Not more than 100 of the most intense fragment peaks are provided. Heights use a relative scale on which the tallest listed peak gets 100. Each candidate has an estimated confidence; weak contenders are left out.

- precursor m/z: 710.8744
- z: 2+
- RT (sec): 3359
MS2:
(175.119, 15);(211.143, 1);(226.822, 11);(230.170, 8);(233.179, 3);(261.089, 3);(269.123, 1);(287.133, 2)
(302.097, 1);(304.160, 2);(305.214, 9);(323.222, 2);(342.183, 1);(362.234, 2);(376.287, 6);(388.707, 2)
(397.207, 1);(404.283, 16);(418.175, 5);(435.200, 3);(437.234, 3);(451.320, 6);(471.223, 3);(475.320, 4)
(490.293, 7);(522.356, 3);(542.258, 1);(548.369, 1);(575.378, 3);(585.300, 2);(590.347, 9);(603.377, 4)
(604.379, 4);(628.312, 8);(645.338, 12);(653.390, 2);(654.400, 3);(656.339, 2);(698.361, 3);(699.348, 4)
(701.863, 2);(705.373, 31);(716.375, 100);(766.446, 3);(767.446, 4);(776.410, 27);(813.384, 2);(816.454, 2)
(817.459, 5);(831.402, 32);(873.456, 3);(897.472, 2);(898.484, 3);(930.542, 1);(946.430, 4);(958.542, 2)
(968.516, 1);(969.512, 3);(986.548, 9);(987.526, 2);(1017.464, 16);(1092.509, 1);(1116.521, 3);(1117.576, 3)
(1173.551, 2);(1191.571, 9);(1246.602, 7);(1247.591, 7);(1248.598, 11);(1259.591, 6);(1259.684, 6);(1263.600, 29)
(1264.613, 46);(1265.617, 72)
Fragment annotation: 175.119 (y(1) +R) | 304.160 (y(2) +E) | 435.200 (y(3) +M) | 645.338 (y(5) +PL) | 716.375 (y(6) +A) | 831.402 (y(7) +D) | 946.430 (y(8) +D) | 1017.464 (y(9) +A) | 404.283 (b(1) +(+304.21)-V) | 475.320 (b(2) +A) | 590.347 (b(3) +D) | 705.373 (b(4) +D) | 776.410 (b(5) +A) | 873.456 (b(6) +P) | 986.548 (b(7) +L) | 287.133 (y(2)-NH3) | 418.175 (y(3)-NH3) | 628.312 (y(5)-NH3) | 698.361 (y(6)-H2O) | 699.348 (y(6)-NH3) | 813.384 (y(7)-H2O) | 376.287 (a(1)) | 701.863 (prec-H2O^2+) | 211.143 (int. PL) | 261.089 (int. ME) | 302.097 (int. ADD) | 342.183 (int. PLM) | 397.207 (int. DAPL) | 471.223 (int. PLME) | 305.214 (intact tag)
Proposed peptide: (+304.21)-VADDAPLMER (prob. 99%)
PTMs: a TMTpro tag on the N-terminus | Chemical formula: C54[13C]7H102N14[15N]2O20S | Calculated monoisotopic mass: 1419.7353 Da | Backbone bonds with an ion: 9 of 9 | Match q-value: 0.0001 | Precursor neutral mass: 1419.734 Da
Probably co-isolated: (+304.21)-GQIYMAK(+304.21), charge 2, m/z 709.92; its peaks: 451.320 (y(1)) | 490.293 (b(2)) | 522.356 (y(2)) | 603.377 (b(3)) | 766.446 (b(4)) | 816.454 (y(4)) | 968.516 (b(6))

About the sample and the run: Peptides were generated by digestion with trypsin. Acquisition was done on Orbitrap Fusion Lumos.